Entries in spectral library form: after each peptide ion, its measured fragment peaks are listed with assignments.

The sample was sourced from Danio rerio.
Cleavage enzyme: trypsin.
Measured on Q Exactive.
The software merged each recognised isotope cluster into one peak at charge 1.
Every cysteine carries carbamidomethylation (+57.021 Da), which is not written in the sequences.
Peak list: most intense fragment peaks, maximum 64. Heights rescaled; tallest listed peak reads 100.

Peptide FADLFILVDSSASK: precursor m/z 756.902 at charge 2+
```
(1294.663 5)
(1179.643 2)
(1140.506 2)
(1066.574 19) [y10]
(993.431 2)
(983.602 6)
(973.473 2)
(919.508 22) [y9]
(901.489 2) [y9-H2O]
(806.424 24) [y8]
(721.499 18)
(707.377 2) [b6]
(693.339 14) [y7]
(594.277 14) [y6]
(566.297 3)
(549.271 2)
(481.207 2)
(479.248 8) [y5]
(467.091 100)
(447.223 8) [b4]
(436.187 3)
(419.227 8) [a4]
(402.203 2)
(392.216 3) [y4]
(376.186 5) [int DLF]
(374.244 2) [int LFI]
(350.051 2)
(334.140 34) [b3]
(300.155 3) [int ADL]
(267.148 2)
(261.159 13) [int LF]
(244.165 3)
(243.095 2)
(235.107 2)
(234.145 5) [y2]
(233.166 8) [int LF-CO]
(229.119 4) [int DL]
(227.175 3) [int IL]
(219.113 9) [b2]
(207.112 2)
(201.124 6) [int DL-CO]
(201.087 2)
(199.180 2) [int IL-CO]
(197.128 2)
(191.118 10) [a2]
(187.108 2)
(185.129 2)
(183.149 2)
(175.119 2)
(173.129 2)
(169.097 2)
(166.086 2)
(159.091 2)
(147.113 6) [y1]
(141.102 2)
(139.021 10)
(136.076 10)
(130.086 3) [y1-NH3]
(129.102 7) [y1-H2O]
(128.071 7)
(120.081 43) [imm F]
(110.072 6)
(102.055 3)
(101.071 3)
```
Confidence: 0.99

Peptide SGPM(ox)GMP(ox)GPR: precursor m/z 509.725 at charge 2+
```
(931.413 12) [y9]
(917.336 3)
(904.471 24)
(874.391 100) [y8]
(810.393 31) [y8-CH4SO]
(803.427 14)
(792.421 2)
(777.335 17) [y7]
(714.333 4)
(713.347 10)
(674.381 4)
(630.302 57) [y6]
(573.278 7) [y5]
(513.215 4) [b6-CH4SO]
(501.214 3) [precursor-NH3^2]
(477.726 6) [precursor-CH4SO^2]
(442.240 48) [y4]
(425.212 6) [y4-NH3]
(393.212 2)
(379.666 3)
(302.118 3) [int GPM(ox)]
(272.171 10) [y2]
(260.196 12)
(251.103 8)
(245.096 9) [int PM(ox)]
(244.092 4)
(242.113 9) [b3]
(231.096 2)
(228.134 2)
(224.105 3) [b3-H2O]
(223.108 4)
(216.097 3)
(215.139 6)
(207.113 2)
(203.102 4)
(201.123 6)
(197.128 3)
(187.144 10)
(187.071 2)
(181.097 5)
(175.119 10) [y1]
(173.129 4)
(171.076 4) [int P(ox)G]
(169.133 2)
(167.081 3)
(159.076 3)
(155.081 4) [int GP]
(153.102 5)
(147.113 23)
(145.061 4) [b2]
(142.122 3)
(141.066 3)
(136.075 7)
(133.061 5)
(130.087 10)
(129.102 17)
(129.066 4)
(128.070 4)
(127.087 5) [int GP-CO]
(120.081 12)
(115.086 2)
(110.072 6)
(102.055 7)
(101.071 7)
```
Confidence: 0.95

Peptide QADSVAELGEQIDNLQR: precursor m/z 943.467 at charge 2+
```
(1867.911 40)
(1849.893 9)
(1687.821 4)
(1686.838 4) [y15]
(1571.789 4) [y14]
(1484.763 9) [y13]
(1385.699 75) [y12]
(1314.662 42) [y11]
(1296.660 4) [y11-H2O]
(1185.619 56) [y10]
(1072.536 100) [y9]
(1055.509 6) [y9-NH3]
(1015.515 14) [y8]
(886.474 20) [y7]
(869.444 4) [y7-NH3]
(796.383 4) [b8-H2O]
(758.414 13) [y6]
(701.309 6) [b7]
(684.281 4) [b7-NH3]
(683.297 6) [b7-H2O]
(645.329 21) [y5]
(628.301 3) [y5-NH3]
(572.263 6) [b6]
(555.240 12) [b6-NH3]
(554.254 5) [b6-H2O]
(530.304 34) [y4]
(501.229 5) [b5]
(484.204 15) [b5-NH3]
(483.219 10) [b5-H2O]
(473.236 5) [a5]
(466.193 24)
(465.210 6)
(456.210 7)
(455.225 5)
(438.198 14)
(416.261 6) [y3]
(402.162 11) [b4]
(385.134 13) [b4-NH3]
(384.151 14) [b4-H2O]
(373.171 4) [int ADSV]
(367.125 16)
(366.140 5)
(357.139 4)
(355.160 8)
(341.218 8)
(315.130 13) [b3]
(303.177 10) [y2]
(300.155 3) [int VAE]
(298.102 9) [b3-NH3]
(297.120 8) [b3-H2O]
(284.123 4)
(256.092 3)
(242.150 3) [int QI]
(203.066 3) [int DS]
(201.087 4) [int AE]
(200.103 15) [b2]
(187.108 3) [int SV]
(183.076 10) [b2-NH3]
(182.092 5) [b2-H2O]
(175.119 17) [y1]
(172.108 11) [a2]
(155.081 9)
(154.098 3)
(101.071 8) [a1]
```
Confidence: 0.99

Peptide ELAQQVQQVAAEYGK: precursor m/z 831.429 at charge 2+
```
(1221.617 21)
(1220.631 39) [y11]
(1203.578 22)
(1202.618 15) [y11-H2O]
(1092.562 92) [y10]
(1036.567 17)
(993.498 92) [y9]
(976.478 49) [y9-NH3]
(975.491 12) [y9-H2O]
(866.428 14)
(865.439 51) [y8]
(848.415 17) [y8-NH3]
(808.427 15)
(737.382 60) [y7]
(702.346 12)
(682.827 29)
(666.330 16) [y12-NH3^2]
(665.838 13) [y12-H2O^2]
(652.335 12) [b6-NH3]
(651.344 16) [b6-H2O]
(638.314 81) [y6]
(570.284 20) [b5]
(567.277 52) [y5]
(552.270 45)
(496.238 42) [y4]
(478.231 19) [y4-H2O]
(424.218 20) [b4-H2O]
(367.197 89) [y3]
(356.192 24) [int QQV]
(353.181 12)
(339.164 33)
(328.160 31) [int AQQ]
(314.171 17) [b3]
(313.188 26) [int LAQ]
(296.161 31) [b3-H2O]
(268.166 15)
(257.124 43) [int QQ]
(243.134 45) [b2]
(242.151 16) [int VAA]
(240.098 22)
(228.134 21) [int QV]
(225.123 13) [b2-H2O]
(216.098 19)
(215.139 100) [a2]
(204.134 76) [y2]
(201.124 12)
(200.139 16) [int QV-CO]
(200.103 65) [int AQ]
(197.128 17)
(187.144 18)
(186.124 17) [y2-H2O]
(180.063 13)
(175.119 17)
(173.128 12)
(159.092 17)
(147.113 28) [y1]
(136.076 91) [imm Y]
(130.086 27) [y1-NH3]
(129.102 42) [y1-H2O]
(129.066 15)
(120.081 39)
(110.072 28)
(102.055 12) [a1]
(101.071 46) [imm Q]
```
Confidence: 0.99

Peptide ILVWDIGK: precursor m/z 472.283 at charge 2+
```
(830.477 29) [y7]
(828.393 27)
(790.422 5)
(773.397 6)
(737.381 7)
(734.417 9)
(717.392 75) [y6]
(693.370 7)
(676.334 10)
(618.322 41) [y5]
(565.309 18)
(563.332 7)
(514.267 9) [int LVWD]
(509.271 33)
(506.309 15)
(486.272 4)
(458.201 10)
(452.224 11)
(442.277 12)
(432.246 26) [y4]
(414.200 5)
(413.111 7)
(407.239 9)
(401.182 45) [int VWD]
(371.101 9)
(362.203 18)
(353.090 15)
(350.219 16)
(342.062 9)
(337.125 5)
(317.218 43) [y3]
(302.114 13)
(294.155 17)
(286.155 11)
(281.069 6)
(277.119 7)
(261.156 16)
(249.123 5)
(244.130 5)
(237.134 15)
(229.118 7)
(227.175 45) [b2]
(226.119 12)
(223.108 8)
(213.159 6)
(204.134 30) [y2]
(201.123 21)
(199.180 100) [a2]
(186.124 5) [y2-H2O]
(185.165 14)
(182.093 4)
(175.119 11)
(159.091 12) [imm W]
(147.113 21) [y1]
(143.118 5)
(136.076 16)
(130.086 11) [y1-NH3]
(129.102 31) [y1-H2O]
(127.087 5)
(120.081 77)
(115.087 7)
(110.071 7)
(102.055 6)
(101.072 6)
```
Confidence: 0.99